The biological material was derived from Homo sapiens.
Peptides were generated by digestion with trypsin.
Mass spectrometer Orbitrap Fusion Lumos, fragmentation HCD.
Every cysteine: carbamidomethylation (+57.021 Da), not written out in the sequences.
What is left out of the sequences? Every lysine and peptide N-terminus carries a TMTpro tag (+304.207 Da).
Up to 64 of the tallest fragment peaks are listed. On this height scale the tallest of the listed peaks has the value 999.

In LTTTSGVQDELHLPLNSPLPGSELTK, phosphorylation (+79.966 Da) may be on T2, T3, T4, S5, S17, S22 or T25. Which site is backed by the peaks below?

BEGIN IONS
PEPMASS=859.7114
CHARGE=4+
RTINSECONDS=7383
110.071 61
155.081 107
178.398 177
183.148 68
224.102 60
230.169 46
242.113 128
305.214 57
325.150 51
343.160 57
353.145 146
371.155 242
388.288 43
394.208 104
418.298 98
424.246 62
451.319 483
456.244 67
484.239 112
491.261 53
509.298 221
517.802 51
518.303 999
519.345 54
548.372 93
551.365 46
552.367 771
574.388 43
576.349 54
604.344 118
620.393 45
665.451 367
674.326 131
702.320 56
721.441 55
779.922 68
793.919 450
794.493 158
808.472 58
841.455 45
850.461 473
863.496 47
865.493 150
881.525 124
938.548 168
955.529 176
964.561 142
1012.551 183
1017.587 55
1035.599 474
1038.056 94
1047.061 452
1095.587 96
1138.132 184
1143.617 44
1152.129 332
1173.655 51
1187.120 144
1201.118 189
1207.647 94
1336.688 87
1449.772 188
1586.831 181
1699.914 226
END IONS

LTTTSGVQDELHLPLNS[Phospho]PLPGSELTK, modified at S17. S17 fits y7++ at 518.303, y7 at 1035.599 and b19++ at 1201.118; the alternative, S22, fails to. The modification must be on S17, not on T25, to fit y7++ at 518.303, y2 at 552.367 and y7 at 1035.599. On the basis of b12++ at 793.919, b13++ at 850.461 and b13 at 1699.914, the site that fits is S17, not S5.

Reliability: firm
Explained peaks: 110.071 H immonium; 155.081 internal PG; 224.102 internal PGS-H2O; 242.113 internal PGS; 305.214 cleaved tag; 343.160 internal VQD; 371.155 internal PGSE; 418.298 b1; 451.319 y1; 484.239 internal PGSEL; 509.298 y7-H2O++; 518.303 y7++; 519.345 b2; 552.367 y2; 620.393 b3; 665.451 y3; 702.320 internal PLNS[Phospho]PL; 721.441 b4; 793.919 b12++; 794.493 y4; 808.472 b5; 841.455 b13-H2O++; 850.461 b13++; 865.493 b6; 881.525 y5; 938.548 y6; 955.529 b15++; 964.561 b7; 1012.551 b16++; 1017.587 y7-H2O; 1035.599 y7; 1047.061 b17-H3PO4++; 1095.587 b18-H3PO4++; 1152.129 b19-H3PO4++; 1201.118 b19++; 1207.647 b9; 1336.688 b10; 1449.772 b11; 1586.831 b12; 1699.914 b13